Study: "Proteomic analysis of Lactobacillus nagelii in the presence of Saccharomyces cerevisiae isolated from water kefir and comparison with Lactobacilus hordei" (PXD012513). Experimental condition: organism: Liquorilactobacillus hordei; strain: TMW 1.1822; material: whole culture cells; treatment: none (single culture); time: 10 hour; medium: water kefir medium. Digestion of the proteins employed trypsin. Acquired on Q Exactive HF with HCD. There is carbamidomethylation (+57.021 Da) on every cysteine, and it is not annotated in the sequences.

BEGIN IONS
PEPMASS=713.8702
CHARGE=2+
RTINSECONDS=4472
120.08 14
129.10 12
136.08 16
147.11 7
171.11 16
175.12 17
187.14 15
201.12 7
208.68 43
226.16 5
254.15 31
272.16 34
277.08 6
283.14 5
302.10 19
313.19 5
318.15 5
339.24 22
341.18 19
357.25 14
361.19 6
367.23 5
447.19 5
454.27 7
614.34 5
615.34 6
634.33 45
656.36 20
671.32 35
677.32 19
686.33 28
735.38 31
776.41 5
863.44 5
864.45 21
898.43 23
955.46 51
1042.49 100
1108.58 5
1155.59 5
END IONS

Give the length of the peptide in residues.
Residues: 14.

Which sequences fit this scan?
#1 IGTISGYTPSFAGR (confidence 0.99)

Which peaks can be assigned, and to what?
120.08  imm(F)
136.08  imm(Y)
171.11  b2
175.12  y1
201.12  int(IS)
254.15  b3-H2O
272.16  b3
367.23  b4-H2O
454.27  b5-H2O
634.33  y6
735.38  y7
898.43  y8
955.46  y9
1042.49  y10

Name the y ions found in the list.
y1, y6, y7, y8, y9 and y10.

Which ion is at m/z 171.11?
The peak at m/z 171.11 belongs to b2, i.e. the first 2 residues (IG), charge 1+.

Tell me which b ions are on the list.
b2 and b3.